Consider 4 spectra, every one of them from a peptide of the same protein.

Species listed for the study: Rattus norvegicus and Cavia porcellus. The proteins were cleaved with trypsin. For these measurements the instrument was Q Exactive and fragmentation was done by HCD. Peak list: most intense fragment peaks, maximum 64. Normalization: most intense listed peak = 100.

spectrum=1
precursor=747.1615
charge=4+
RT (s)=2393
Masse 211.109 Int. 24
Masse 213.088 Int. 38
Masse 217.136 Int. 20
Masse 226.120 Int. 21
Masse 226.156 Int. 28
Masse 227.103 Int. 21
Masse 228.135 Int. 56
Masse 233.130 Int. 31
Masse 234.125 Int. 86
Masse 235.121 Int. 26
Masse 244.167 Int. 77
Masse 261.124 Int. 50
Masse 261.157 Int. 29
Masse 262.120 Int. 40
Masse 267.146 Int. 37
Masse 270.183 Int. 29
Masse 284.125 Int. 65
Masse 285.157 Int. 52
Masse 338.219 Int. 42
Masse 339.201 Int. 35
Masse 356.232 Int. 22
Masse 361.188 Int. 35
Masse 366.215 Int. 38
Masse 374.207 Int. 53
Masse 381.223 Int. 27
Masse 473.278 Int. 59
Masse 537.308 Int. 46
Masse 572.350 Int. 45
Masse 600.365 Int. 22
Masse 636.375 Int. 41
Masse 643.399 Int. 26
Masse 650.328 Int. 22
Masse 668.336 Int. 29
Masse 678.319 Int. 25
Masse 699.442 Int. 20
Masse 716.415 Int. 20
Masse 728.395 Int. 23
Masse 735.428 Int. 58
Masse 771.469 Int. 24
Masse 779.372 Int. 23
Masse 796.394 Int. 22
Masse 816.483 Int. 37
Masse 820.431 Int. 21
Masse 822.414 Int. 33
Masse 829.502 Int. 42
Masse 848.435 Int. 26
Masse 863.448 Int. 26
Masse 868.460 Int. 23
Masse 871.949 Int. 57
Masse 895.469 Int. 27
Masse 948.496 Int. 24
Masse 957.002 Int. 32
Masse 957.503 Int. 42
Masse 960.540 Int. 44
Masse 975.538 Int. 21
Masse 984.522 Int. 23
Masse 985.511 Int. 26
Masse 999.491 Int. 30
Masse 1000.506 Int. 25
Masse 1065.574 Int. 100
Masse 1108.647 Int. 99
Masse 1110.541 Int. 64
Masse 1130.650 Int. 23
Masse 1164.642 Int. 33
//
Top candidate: NFVGKVALMLGIGTEGPHVGLVQASEHPK - firm
Peak annotations:
y(2)	244.167
y(3)	381.223
y(6)	668.336
y(7)	796.394
y(8)	895.469
y(10)	1065.574
y(11)	1164.642
y(14)^2	728.395
y(17)^2	871.949
y(19)^2	957.002
b(2)	262.120
b(3)	361.188
b(7)	716.415
b(8)	829.502
b(9)	960.540
b(10)^2	537.308
b(11)	1130.650
y(2)-18	226.156
y(6)-18	650.328
y(7)-17	779.372
y(19)-17^2	948.496
a(2)	234.125
GIG internal	228.135
VGL internal	270.183
EGP internal	284.125
GKVA internal	356.232
y(19)^2 M+1	957.503

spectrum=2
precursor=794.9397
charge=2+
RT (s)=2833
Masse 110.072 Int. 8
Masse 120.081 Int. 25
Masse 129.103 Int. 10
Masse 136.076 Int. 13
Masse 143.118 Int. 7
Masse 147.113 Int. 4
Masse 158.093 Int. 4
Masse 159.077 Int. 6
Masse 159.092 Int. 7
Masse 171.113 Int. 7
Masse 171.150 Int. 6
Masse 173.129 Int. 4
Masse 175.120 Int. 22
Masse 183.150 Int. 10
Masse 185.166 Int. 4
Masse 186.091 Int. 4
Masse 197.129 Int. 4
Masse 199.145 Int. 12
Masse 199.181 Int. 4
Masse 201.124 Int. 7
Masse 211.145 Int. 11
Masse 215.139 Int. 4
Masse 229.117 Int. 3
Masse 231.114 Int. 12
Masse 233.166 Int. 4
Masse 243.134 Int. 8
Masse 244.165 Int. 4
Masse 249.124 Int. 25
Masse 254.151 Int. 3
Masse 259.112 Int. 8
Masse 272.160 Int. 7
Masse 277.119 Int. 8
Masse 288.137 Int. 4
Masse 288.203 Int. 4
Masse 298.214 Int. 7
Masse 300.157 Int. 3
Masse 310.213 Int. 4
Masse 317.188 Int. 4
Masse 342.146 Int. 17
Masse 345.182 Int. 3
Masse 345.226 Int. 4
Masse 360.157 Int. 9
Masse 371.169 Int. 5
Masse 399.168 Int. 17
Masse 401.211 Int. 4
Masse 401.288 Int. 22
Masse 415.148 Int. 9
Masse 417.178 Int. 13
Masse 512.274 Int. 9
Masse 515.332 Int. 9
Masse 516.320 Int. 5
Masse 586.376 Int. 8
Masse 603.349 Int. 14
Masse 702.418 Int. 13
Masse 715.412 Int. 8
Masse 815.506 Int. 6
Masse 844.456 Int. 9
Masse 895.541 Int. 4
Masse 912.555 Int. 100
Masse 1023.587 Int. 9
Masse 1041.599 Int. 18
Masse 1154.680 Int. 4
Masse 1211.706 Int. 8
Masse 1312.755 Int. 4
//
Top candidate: EFTGLEPIVSDIIR - firm
Peak annotations:
y(1)	175.120
y(2)	288.203
y(3)	401.288
y(4)	516.320
y(5)	603.349
y(6)	702.418
y(7)	815.506
y(8)	912.555
y(9)	1041.599
y(10)	1154.680
y(11)	1211.706
y(12)	1312.755
b(2)	277.119
y(1)-17	158.093
y(9)-18	1023.587
b(2)-18	259.112
b(3)-18	360.157
b(4)-18	417.178
a(2)	249.124
GL-28 internal	143.118
TG internal	159.077
GL internal	171.113
PI-28 internal	183.150
PI internal	211.145
LE-28 internal	215.139
LE internal	243.134
TGL-18 internal	254.151
TGL internal	272.160
GLE internal	300.157
PIV internal	310.213
PIVSD internal	512.274
F immonium	120.081

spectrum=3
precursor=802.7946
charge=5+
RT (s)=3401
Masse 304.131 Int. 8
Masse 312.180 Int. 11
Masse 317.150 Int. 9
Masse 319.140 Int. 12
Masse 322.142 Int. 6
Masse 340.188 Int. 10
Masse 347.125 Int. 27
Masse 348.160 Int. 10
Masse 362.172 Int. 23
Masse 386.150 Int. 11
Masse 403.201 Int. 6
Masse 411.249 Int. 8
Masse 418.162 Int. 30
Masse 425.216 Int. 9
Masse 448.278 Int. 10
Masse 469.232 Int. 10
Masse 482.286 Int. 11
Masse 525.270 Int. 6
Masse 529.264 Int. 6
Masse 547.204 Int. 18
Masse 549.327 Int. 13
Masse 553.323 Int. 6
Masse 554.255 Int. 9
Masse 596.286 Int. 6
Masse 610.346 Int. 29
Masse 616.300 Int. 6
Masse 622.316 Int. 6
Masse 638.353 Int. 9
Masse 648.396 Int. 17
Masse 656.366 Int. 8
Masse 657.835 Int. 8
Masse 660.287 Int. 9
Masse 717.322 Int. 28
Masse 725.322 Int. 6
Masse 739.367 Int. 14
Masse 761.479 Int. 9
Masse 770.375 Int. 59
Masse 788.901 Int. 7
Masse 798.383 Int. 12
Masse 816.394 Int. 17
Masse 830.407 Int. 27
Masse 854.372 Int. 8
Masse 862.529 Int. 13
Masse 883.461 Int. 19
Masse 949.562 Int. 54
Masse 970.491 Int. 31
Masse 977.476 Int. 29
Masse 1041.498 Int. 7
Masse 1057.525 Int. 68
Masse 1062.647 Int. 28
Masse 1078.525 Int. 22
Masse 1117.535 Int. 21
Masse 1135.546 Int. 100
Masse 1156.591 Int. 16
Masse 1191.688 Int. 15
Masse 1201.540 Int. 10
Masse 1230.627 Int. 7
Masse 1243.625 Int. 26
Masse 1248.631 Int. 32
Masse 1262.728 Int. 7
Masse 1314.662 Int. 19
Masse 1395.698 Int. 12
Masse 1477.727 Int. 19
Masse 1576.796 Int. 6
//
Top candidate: EKADVLC(+57.02)PAGC(+57.02)PLEEFSVFGNIVYASVSSIC(+57.02)GAAVHR - firm
Peak annotations:
y(2)	312.180
y(3)	411.249
y(4)	482.286
y(5)	553.323
y(6)	610.346
y(7)	770.375
y(8)	883.461
y(9)	970.491
y(10)	1057.525
y(10)^2	529.264
y(11)	1156.591
y(12)	1243.625
y(12)^2	622.316
y(13)	1314.662
y(13)^2	657.835
y(14)	1477.727
y(14)^2	739.367
y(15)	1576.796
y(15)^2	788.901
b(6)	656.366
b(7)	816.394
b(10)	1041.498
b(11)	1201.540
b(5)-18	525.270
b(6)-18	638.353
b(7)-18	798.383
YAS-18 internal	304.131
FGN internal	319.140
YAS internal	322.142
PLE internal	340.188
C(+57.02)PAG internal	386.150
PLEE internal	469.232
PAGC(+57.02)PL internal	596.286
PLEEF internal	616.300

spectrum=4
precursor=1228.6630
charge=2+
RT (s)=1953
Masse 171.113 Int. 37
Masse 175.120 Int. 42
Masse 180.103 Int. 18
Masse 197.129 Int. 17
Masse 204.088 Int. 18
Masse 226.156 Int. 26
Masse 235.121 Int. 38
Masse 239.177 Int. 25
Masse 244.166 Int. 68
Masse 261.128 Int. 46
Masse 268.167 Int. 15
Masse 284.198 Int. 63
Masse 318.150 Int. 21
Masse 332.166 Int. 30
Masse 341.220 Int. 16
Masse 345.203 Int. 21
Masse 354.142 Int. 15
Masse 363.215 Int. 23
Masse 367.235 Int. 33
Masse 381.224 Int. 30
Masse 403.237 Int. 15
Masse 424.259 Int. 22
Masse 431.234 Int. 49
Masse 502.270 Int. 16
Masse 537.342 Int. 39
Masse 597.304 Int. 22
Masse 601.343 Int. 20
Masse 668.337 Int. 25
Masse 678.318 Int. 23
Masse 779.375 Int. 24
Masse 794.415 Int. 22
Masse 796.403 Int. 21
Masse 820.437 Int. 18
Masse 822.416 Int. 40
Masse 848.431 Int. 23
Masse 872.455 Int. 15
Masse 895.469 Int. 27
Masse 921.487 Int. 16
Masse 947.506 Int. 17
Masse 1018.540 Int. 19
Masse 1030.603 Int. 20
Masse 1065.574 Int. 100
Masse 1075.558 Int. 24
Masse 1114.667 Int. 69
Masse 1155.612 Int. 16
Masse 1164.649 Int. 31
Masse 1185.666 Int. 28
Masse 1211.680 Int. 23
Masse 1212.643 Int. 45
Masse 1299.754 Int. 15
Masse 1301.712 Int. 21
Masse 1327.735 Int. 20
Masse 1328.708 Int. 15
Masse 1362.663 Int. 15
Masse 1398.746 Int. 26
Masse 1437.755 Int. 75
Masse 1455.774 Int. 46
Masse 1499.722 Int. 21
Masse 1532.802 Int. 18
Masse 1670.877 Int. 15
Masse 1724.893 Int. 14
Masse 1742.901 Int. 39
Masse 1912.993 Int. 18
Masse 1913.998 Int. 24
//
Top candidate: VALM(+15.99)LGIGTEGPHVGLVQASEHPK - firm
Peak annotations:
y(2)	244.166
y(3)	381.224
y(5)	597.304
y(6)	668.337
y(7)	796.403
y(8)	895.469
y(10)	1065.574
y(11)	1164.649
y(12)	1301.712
y(13)	1398.746
y(14)	1455.774
y(17)	1742.901
y(19)	1912.993
b(2)	171.113
b(3)	284.198
b(4)	431.234
b(6)	601.343
b(12)	1155.612
y(2)-18	226.156
y(3)-18	363.215
y(7)-17	779.375
y(14)-18	1437.755
y(17)-18	1724.893
b(4)-64	367.235
b(6)-64	537.342
b(14)-64	1327.735
b(19)-18^2	921.487
a(4)	403.237
PH internal	235.121
LM(+15.99) internal	261.128
M(+15.99)LG internal	318.150
ALM(+15.99) internal	332.166
LVQ internal	341.220
SEH internal	354.142
y(19) M+1	1913.998

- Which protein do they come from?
  Cochlin (COCH, P84552, Cavia porcellus).

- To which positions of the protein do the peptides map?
  EKADVLCPAGCPLEEFSVFGNIVYASVSSICGAAVHR (44-80), NFVGKVALMLGIGTEGPHVGLVQASEHPK (186-214), VALMLGIGTEGPHVGLVQASEHPK (191-214), EFTGLEPIVSDIIR (526-539).

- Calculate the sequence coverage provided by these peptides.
  The peptides include 80 of the 550 residues of the protein (15%).